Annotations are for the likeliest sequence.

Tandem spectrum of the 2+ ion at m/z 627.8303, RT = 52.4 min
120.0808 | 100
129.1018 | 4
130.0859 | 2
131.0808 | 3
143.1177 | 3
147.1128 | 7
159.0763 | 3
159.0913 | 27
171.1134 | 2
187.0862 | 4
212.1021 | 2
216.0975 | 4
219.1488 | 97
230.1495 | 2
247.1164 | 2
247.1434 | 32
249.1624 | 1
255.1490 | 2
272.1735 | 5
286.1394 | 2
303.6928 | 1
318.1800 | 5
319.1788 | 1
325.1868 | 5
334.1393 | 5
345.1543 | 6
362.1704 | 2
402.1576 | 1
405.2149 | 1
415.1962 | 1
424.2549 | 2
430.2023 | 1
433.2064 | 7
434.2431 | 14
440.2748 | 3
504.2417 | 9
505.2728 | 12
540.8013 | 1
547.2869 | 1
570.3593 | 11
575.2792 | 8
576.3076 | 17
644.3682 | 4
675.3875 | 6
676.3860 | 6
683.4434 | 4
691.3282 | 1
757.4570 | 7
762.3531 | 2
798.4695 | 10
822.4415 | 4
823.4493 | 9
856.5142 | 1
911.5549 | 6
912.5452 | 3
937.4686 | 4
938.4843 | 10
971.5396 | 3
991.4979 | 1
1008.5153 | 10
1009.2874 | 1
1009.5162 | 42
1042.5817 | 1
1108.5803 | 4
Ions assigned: 120.0808 imm F; 129.1018 y1-H2O; 130.0859 y1-NH3; 143.1177 int(VA-CO); 147.1128 y1; 159.0913 imm W; 171.1134 int(VA); 219.1488 a2; 230.1495 y2-H2O; 247.1434 b2; 286.1394 int(VAD); 318.1800 b3; 334.1393 int(ADF); 362.1704 int(DFV); 405.2149 a4; 415.1962 b4-H2O; 433.2064 b4; 434.2431 y3; 505.2728 y4; 576.3076 y5; 675.3875 y6; 822.4415 y7; 937.4686 y8; 991.4979 y9-NH3; 1008.5153 y9
Candidate: FVADFVAAWTK - almost certain, 99%
Chemical formula: C62H87N13O15
Theoretical neutral mass: 1253.6445 Da
Explained intensity: 66%
Backbone bonds with an ion: 8 of 10
From protein: Catalase-peroxidase (katG, A0A9R0NXZ1)

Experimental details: Derived from Amycolatopsis mediterranei S699. Proteome profiling compares wild type Amycolatopsis mediterranei S699 with the mutant DCO#34, which produces 24-desmethylrifamycin B, at 42 h and 96 h of growth to study how rifamycin and its analog are made. A strain that does not produce the analog serves as negative control. The sample: material: cells. Proteolysis: trypsin. Source instrument: Q Exactive.